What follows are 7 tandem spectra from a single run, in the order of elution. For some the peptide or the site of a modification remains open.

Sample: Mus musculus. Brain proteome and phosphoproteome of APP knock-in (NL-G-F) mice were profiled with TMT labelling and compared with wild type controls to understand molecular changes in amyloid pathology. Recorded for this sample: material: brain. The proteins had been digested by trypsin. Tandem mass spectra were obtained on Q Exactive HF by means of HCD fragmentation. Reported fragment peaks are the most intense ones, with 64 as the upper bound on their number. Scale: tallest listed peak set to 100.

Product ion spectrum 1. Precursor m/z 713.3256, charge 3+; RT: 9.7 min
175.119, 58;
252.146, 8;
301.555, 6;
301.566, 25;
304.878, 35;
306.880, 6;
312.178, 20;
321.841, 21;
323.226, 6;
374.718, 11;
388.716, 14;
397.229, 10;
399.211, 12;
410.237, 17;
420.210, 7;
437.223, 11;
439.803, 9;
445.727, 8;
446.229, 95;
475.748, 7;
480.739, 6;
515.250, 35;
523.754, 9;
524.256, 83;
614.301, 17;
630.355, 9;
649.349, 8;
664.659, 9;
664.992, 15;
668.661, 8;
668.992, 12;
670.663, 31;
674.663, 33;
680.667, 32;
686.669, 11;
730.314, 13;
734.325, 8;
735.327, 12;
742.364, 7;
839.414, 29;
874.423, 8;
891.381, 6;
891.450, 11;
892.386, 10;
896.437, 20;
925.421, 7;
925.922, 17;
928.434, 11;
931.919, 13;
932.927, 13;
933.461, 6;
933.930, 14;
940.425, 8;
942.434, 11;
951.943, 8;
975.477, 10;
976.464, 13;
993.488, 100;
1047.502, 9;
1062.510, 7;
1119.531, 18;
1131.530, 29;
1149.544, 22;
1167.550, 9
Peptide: [TMTpro]-GREEDSS[Phospho]PGPQSQSHR - 90%; or [TMTpro]-GREEDS[Phospho]SPGPQSQSHR - 5%
Mods: a TMTpro tag on the N-terminus and phosphorylation on S7; Monoisotopic mass: 2136.9510 Da
Peak identities under the best match:
993.488 y(9)
446.229 b(5)²⁺
524.256 b(7)-H3PO4²⁺
175.119 y(1)
680.667 p-H3PO4³⁺
839.414 y(7)
1149.544 y(11)-H3PO4
896.437 y(8)
312.178 y(2)
614.301 y(5)
388.716 b(4)²⁺
976.464 y(9)-NH3
399.211 y(3)
891.450 b(5)
437.223 b(5)-H2O²⁺
975.477 y(9)-H2O
1047.502 b(7)-H3PO4
630.355 b(3)-NH3
874.423 b(5)-NH3
420.210 y(7)²⁺
742.364 y(6)
1062.510 y(10)-H3PO4
480.739 b(6)-H2O²⁺

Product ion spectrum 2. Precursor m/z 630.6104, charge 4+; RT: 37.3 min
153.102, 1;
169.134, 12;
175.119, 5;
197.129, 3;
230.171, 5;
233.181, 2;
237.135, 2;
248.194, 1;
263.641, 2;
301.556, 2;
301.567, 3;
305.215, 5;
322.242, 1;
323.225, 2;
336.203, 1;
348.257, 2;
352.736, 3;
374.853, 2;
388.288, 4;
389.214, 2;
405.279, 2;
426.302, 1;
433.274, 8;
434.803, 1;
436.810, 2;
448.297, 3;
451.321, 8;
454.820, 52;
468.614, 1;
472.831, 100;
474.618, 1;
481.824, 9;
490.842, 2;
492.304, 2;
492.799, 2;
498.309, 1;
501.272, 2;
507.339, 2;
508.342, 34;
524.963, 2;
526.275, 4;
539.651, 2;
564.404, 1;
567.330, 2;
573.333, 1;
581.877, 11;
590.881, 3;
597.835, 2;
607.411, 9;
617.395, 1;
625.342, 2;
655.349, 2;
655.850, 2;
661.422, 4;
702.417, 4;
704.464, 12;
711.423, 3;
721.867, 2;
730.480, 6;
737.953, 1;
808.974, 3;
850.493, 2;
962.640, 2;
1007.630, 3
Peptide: [TMTpro]-K[TMTpro]RS[Phospho]PTENVNTPVGK[TMTpro] - 95%
Mods: a TMTpro tag on the N-terminus, a TMTpro tag on K1, phosphorylation on S3 and a TMTpro tag on K14; Monoisotopic mass: 2518.4090 Da
Peak identities:
508.342 y(2)
704.464 y(4)
607.411 y(3)
481.824 b(3)-H3PO4²⁺
451.321 y(1)
305.215 cleaved tag
702.417 b(7)-H3PO4²⁺
352.736 y(4)²⁺
808.974 b(9)-H3PO4²⁺
501.272 b(7)³⁺
962.640 b(3)-H3PO4

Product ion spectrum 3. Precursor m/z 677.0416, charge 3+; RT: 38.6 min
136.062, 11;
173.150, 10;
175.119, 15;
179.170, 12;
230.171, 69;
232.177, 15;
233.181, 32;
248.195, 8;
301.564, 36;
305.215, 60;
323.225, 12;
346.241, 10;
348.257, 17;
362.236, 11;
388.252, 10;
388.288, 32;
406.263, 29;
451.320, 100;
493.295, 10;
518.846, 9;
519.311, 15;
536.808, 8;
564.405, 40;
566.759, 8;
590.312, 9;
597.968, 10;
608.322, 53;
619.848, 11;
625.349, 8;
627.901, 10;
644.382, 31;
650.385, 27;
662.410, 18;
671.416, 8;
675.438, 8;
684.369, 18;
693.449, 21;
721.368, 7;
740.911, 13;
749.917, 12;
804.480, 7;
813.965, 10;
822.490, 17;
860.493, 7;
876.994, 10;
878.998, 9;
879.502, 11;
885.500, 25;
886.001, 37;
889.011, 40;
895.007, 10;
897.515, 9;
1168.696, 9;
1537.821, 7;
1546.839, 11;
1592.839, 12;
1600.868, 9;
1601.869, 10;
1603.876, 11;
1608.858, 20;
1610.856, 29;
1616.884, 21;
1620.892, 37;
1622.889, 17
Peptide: [TMTpro]-TSDS[Phospho]K[TMTpro]EEIK[TMTpro] - 99%
Mods: a TMTpro tag on the N-terminus, phosphorylation on S4, a TMTpro tag on K5 and a TMTpro tag on K9; Monoisotopic mass: 2028.0962 Da
Peak identities:
451.320 y(1)
305.215 cleaved tag
608.322 b(3)
564.405 y(2)
644.382 p-H3PO4³⁺
406.263 b(1)
693.449 y(3)
684.369 b(7)-H3PO4²⁺
662.410 y(6)-H3PO4²⁺
822.490 y(4)
740.911 b(8)-H3PO4²⁺
619.848 b(6)-H3PO4²⁺
493.295 b(2)
627.901 y(5)²⁺
590.312 b(3)-H2O
675.438 y(3)-H2O
804.480 y(4)-H2O

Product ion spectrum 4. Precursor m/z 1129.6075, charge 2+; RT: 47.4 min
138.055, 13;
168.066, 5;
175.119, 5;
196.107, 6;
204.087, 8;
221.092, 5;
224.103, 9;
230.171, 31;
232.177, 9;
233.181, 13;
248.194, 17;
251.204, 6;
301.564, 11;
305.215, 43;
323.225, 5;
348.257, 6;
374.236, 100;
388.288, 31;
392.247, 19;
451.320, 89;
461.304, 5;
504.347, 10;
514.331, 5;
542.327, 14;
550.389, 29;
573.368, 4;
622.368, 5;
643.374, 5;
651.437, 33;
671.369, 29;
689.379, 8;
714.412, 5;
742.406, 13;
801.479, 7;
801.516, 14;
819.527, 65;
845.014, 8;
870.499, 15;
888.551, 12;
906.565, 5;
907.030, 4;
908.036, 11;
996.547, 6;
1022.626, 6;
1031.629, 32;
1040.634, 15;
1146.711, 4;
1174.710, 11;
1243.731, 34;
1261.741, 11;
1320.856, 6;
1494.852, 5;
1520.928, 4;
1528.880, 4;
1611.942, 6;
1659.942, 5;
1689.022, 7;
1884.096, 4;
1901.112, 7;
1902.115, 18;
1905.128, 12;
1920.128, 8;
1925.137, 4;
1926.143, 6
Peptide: [TMTpro]-S[Phospho]PAEAK[TMTpro]S[Phospho]PATVK[TMTpro] - 99%
Mods: a TMTpro tag on the N-terminus, phosphorylation on S1, a TMTpro tag on K6, phosphorylation on S7 and a TMTpro tag on K12; Monoisotopic mass: 2257.1942 Da
Peak identities:
451.320 y(1)
819.527 y(5)
305.215 cleaved tag
651.437 y(3)
550.389 y(2)
671.369 b(4)-H3PO4
801.516 y(5)-H2O
542.327 b(3)-H3PO4
742.406 b(5)-H3PO4
888.551 y(6)-H3PO4
1174.710 b(6)-H3PO4
845.014 y(11)-H3PO4²⁺
1689.022 y(11)-H3PO4
801.479 internal PAEAK[TMTpro]
1320.856 y(7)-H3PO4
1520.928 y(9)-H3PO4

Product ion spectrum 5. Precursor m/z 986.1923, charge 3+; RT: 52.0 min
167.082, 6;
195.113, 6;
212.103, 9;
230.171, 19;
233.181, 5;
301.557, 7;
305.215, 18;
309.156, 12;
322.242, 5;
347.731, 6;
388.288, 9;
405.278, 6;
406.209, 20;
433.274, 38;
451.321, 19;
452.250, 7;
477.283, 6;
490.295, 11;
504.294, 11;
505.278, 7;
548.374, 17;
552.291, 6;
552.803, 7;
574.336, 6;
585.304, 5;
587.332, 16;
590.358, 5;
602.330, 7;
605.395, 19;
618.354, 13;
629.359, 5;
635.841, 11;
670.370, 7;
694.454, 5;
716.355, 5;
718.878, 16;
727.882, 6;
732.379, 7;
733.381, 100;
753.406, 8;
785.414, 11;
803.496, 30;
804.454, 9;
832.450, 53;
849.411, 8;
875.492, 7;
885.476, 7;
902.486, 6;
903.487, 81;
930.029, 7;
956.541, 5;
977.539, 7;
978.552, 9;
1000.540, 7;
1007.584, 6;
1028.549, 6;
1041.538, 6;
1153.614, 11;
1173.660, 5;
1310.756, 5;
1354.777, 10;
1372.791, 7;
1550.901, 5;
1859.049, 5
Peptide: [TMTpro]-QGQDVAPPPNPVPQRTS[Phospho]PTGPK[TMTpro] - 85%; or [TMTpro]-QGQDVAPPPNPVPQRT[Phospho]SPTGPK[TMTpro] - 15%
Mods: a TMTpro tag on the N-terminus, phosphorylation on S17 and a TMTpro tag on K22; Monoisotopic mass: 2955.5465 Da
Peak identities under the best match:
733.381 b(4)
903.487 b(6)
832.450 b(5)
433.274 b(1)
803.496 y(5)
406.209 internal PPPN
451.321 y(1)
605.395 y(3)
305.215 cleaved tag
548.374 y(2)
618.354 b(3)
309.156 internal PPN
490.295 b(2)
1354.777 y(10)-H3PO4
804.454 a(5)
978.552 y(16)-H3PO4²⁺
212.103 internal PN
885.476 b(6)-H2O
930.029 y(15)-H3PO4²⁺
505.278 internal PPNPV
875.492 a(6)
1000.540 b(7)
602.330 internal PPPNPV
405.278 a(1)
195.113 internal PP
1028.549 b(17)-H3PO4²⁺
716.355 b(4)-NH3
590.358 a(3)
1550.901 y(12)-H3PO4
1859.049 y(15)-H3PO4

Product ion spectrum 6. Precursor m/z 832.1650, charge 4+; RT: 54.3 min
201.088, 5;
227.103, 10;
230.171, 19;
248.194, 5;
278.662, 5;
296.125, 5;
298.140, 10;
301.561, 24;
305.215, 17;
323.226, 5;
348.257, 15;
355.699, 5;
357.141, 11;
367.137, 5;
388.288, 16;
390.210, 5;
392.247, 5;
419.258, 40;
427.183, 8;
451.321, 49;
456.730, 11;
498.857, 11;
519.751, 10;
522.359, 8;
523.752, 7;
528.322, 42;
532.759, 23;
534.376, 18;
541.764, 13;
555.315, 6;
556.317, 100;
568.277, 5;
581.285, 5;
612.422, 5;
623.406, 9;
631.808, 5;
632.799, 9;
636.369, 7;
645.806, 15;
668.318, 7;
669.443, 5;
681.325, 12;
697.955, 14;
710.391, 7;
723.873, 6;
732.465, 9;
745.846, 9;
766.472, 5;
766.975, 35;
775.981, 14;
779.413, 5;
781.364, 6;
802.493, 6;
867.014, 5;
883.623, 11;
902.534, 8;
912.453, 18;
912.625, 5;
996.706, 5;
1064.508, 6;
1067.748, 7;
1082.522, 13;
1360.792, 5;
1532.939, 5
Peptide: [TMTpro]-NHPGSDTS[Phospho]PEAEASS[Phospho]GGGGVALK[TMTpro]K[TMTpro] - 80%; or [TMTpro]-NHPGSDT[Phospho]SPEAEASS[Phospho]GGGGVALK[TMTpro]K[TMTpro] - 10%; or [TMTpro]-NHPGSDTS[Phospho]PEAEAS[Phospho]SGGGGVALK[TMTpro]K[TMTpro] - 10%
Peak identities under the best match:
556.317 b(2)
451.321 y(1)
528.322 a(2)
419.258 b(1)
912.453 b(6)
534.376 y(4)²⁺
305.215 cleaved tag
697.955 y(9)²⁺
775.981 y(11)-H3PO4²⁺
541.764 b(8)-H3PO4²⁺
1082.522 b(8)-H3PO4
357.141 internal PGSD
456.730 b(6)²⁺
883.623 y(2)
498.857 y(3)²⁺
298.140 internal PEA
227.103 internal PE
732.465 y(10)-H3PO4²⁺
427.183 internal PEAE
1067.748 y(4)
710.391 b(4)
779.413 b(5)-H2O
390.210 b(5)-H2O²⁺
612.422 y(6)²⁺
355.699 b(4)²⁺
201.088 internal EA
996.706 y(3)
669.443 y(8)²⁺
278.662 b(2)²⁺

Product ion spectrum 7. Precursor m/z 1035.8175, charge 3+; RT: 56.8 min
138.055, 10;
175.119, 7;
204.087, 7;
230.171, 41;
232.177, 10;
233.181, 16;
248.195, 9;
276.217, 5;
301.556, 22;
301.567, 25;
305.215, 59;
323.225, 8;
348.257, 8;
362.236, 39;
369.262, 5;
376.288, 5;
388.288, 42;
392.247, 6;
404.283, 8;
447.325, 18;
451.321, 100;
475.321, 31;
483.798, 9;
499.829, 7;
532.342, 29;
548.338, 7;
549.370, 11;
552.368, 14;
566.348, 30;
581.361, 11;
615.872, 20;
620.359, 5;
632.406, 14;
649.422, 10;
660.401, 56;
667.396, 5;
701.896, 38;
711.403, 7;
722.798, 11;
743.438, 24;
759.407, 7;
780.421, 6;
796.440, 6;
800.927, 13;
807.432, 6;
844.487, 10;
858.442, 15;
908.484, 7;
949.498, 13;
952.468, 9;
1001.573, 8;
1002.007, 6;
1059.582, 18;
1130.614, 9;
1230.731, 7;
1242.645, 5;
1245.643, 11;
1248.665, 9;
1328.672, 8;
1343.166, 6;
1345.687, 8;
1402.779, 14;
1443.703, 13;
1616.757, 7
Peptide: [TMTpro]-GLGQM[Oxidation]TT[Phospho]NADTDGDS[Phospho]YK[TMTpro]DK[TMTpro] - 70%; or [TMTpro]-GLGQM[Oxidation]TTNADT[Phospho]DGDS[Phospho]YK[TMTpro]DK[TMTpro] - 25%
Peak identities under the best match:
451.321 y(1)
305.215 cleaved tag
660.401 b(4)
362.236 b(1)
701.896 y(7)-H3PO4²⁺
475.321 b(2)
566.348 y(2)
532.342 b(3)
743.438 b(5)-CH4SO
615.872 y(5)-H3PO4²⁺
447.325 a(2)
632.406 a(4)
1402.779 y(7)-H3PO4
581.361 y(4)²⁺
844.487 b(6)-CH4SO
908.484 b(6)
759.407 y(8)-H3PO4²⁺
548.338 y(2)-H2O
711.403 internal YK[TMTpro]D
1230.731 y(5)-H3PO4
499.829 y(3)²⁺
807.432 b(5)